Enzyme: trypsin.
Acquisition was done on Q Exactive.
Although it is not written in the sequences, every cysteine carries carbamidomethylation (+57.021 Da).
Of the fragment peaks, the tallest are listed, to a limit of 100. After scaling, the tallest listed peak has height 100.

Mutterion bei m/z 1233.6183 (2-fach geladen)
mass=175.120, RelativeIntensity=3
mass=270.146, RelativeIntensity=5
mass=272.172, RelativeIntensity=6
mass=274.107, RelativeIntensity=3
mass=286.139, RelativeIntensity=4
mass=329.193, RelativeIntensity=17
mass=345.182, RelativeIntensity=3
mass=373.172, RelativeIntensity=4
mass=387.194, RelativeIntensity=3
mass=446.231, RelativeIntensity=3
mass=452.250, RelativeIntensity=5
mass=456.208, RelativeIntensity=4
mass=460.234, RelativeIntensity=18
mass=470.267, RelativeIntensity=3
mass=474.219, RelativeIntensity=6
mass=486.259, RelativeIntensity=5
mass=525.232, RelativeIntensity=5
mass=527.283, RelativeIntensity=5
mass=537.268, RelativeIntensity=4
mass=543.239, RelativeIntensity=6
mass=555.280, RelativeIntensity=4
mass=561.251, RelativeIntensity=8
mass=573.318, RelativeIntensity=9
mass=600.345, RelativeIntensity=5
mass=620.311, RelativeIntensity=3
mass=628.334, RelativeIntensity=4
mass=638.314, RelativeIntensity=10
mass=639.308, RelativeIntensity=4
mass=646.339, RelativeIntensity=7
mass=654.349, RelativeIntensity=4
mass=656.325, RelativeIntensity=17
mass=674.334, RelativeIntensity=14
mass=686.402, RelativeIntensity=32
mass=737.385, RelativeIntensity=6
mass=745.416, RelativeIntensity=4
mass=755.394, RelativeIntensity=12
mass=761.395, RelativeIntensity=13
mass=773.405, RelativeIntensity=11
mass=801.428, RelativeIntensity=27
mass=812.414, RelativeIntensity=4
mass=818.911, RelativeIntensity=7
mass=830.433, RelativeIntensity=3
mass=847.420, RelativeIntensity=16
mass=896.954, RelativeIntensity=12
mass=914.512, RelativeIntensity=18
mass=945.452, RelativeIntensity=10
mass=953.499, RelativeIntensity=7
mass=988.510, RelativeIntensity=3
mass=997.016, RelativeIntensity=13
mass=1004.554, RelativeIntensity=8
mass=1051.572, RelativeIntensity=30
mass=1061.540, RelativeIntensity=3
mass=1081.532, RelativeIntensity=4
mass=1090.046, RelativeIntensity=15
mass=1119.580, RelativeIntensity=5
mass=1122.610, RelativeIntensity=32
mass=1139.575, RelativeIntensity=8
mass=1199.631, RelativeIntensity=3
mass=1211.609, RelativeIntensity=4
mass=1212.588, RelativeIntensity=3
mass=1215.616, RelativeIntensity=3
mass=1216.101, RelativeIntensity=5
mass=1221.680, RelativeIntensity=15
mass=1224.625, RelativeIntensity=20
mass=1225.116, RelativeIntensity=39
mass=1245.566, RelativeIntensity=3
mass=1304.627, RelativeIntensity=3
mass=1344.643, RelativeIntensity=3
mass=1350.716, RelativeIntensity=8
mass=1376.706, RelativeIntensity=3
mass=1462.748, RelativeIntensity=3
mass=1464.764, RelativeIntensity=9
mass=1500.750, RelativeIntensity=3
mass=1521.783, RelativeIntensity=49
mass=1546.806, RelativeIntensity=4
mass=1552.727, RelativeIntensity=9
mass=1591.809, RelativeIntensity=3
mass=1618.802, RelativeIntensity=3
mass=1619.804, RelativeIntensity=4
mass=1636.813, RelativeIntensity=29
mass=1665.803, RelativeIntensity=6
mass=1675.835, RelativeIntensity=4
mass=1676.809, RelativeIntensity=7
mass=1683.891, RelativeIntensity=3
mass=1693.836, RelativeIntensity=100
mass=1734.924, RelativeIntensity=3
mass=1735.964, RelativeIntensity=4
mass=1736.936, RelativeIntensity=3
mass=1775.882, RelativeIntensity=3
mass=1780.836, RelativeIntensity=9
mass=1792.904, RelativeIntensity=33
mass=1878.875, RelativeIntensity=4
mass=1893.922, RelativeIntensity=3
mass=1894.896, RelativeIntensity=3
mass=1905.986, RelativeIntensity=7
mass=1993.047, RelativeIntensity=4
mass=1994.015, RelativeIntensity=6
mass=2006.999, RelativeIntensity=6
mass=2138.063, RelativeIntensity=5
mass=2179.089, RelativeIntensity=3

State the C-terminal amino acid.
Arginine, R.

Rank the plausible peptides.
1. TSVGESLVGDGNEVAHIDLIMGPR | confident, 99%

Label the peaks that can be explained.
175.120 is y1 +R | 272.172 is y2 +P | 329.193 is y3 +G | 460.234 is y4 +M | 573.318 is y5 +I | 686.402 is y6 +L | 801.428 is y7 +D | 914.512 is y8 +I | 1051.572 is y9 +H | 1122.610 is y10 +A | 1221.680 is y11 +V | 1350.716 is y12 +E | 1464.764 is y13 +N | 1521.783 is y14 +G | 761.395 is y14 2+ | 1636.813 is y15 +D | 818.911 is y15 2+ | 1693.836 is y16 +G | 847.420 is y16 2+ | 1792.904 is y17 +V | 896.954 is y17 2+ | 1905.986 is y18 +L | 953.499 is y18 2+ | 997.016 is y19 2+ +S | 1061.540 is y20 2+ +E | 2179.089 is y21 +G | 1090.046 is y21 2+ | 1139.575 is y22 2+ +V | 474.219 is b5 | 561.251 is b6 +S | 674.334 is b7 +L | 773.405 is b8 +V | 830.433 is b9 +G | 945.452 is b10 +D | 1245.566 is b13 +GNE | 1552.727 is b16 +VAH | 1665.803 is b17 +I | 1780.836 is b18 +D | 1893.922 is b19 +L | 2006.999 is b20 +I | 2138.063 is b21 +M | 1618.802 is y15-H2O | 1675.835 is y16-H2O | 1676.809 is y16-NH3 | 1775.882 is y17-NH3 | 1081.532 is y21-NH3 2+ | 270.146 is b3-H2O | 456.208 is b5-H2O | 543.239 is b6-H2O | 656.325 is b7-H2O | 755.394 is b8-H2O | 812.414 is b9-H2O | 646.339 is a7 | 1224.625 is precursor-H2O 2+ | 1225.116 is precursor-NH3 2+ | 286.139 is internal VGE | 373.172 is internal SVGE | 1619.804 is y15-H2O M+1

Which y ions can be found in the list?
y1, y2, y3, y4, y5, y6, y7, y8, y9, y10, y11, y12, y13, y14, y15, y16, y17, y18, y19, y20, y21 and y22.

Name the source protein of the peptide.
5,6,7,8-tetrahydromethanopterin hydro-lyase (fae, A0A3G8M758, Methylocystis rosea), residues 27 to 50.